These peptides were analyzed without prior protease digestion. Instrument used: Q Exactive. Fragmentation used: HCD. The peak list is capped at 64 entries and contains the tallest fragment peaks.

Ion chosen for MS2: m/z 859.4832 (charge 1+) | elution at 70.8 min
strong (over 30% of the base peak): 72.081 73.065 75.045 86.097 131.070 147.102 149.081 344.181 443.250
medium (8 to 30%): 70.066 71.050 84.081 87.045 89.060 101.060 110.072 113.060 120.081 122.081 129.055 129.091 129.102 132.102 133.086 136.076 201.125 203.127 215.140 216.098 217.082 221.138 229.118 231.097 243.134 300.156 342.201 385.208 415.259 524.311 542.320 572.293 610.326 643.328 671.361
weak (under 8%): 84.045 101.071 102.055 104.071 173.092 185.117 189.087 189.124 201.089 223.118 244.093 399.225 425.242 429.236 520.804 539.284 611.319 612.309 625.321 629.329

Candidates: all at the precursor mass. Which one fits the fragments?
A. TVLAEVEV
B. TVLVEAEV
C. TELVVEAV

TELVVEAV, choice C.

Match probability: 90%
Peak annotations:
72.08	immonium V
84.05	immonium E-H2O
86.10	immonium L/I
102.06	immonium E
189.12	y2
231.10	b2
300.16	y3-H2O
342.20	int ELV
344.18	b3
399.23	y4-H2O
415.26	a4
425.24	b4-H2O
443.25	b4
524.31	b5-H2O
542.32	b5
671.36	b6